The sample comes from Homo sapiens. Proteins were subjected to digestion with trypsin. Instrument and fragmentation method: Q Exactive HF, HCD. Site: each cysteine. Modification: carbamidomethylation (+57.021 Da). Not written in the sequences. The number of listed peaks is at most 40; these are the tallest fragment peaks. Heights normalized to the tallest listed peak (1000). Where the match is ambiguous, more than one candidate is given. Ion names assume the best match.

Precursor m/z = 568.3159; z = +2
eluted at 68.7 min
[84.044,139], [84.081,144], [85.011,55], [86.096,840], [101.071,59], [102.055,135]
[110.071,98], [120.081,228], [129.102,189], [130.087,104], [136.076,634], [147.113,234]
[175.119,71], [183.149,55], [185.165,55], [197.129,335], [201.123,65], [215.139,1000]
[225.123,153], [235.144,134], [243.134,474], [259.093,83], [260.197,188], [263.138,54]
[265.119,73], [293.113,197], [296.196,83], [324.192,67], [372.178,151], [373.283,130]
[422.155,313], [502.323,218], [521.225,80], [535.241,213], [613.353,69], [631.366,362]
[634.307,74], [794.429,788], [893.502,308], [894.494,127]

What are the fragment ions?
147.113 (y1 +K), 260.197 (y2 +L), 373.283 (y3 +L), 502.323 (y4 +E), 631.366 (y5 +E), 794.429 (y6 +Y), 893.502 (y7 +V), 243.134 (b2 +EL), 634.307 (b5 +VYE), 129.102 (y1-H2O), 130.087 (y1-NH3), 613.353 (y5-H2O), 225.123 (b2-H2O), 324.192 (b3-H2O), 102.055 (a1), 215.139 (a2), 235.144 (VY-CO internal), 259.093 (EE internal), 263.138 (VY internal), 265.119 (YE-CO internal), 293.113 (YE internal), 372.178 (EEL internal), 422.155 (YEE internal), 521.225 (VYEE internal), 535.241 (YEEL internal), 84.044 (imm(E-H2O)), 84.081 (imm(K-NH3)), 86.096 (imm(L/I)), 136.076 (imm(Y))

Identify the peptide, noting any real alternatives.
ELVYEELLK - 0.99

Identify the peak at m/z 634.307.
m/z 634.307 corresponds to b5, i.e. the first 5 residues (ELVYE), charge 1+.

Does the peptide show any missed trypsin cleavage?
There are none.

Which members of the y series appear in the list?
y1, y2, y3, y4, y5, y6 and y7.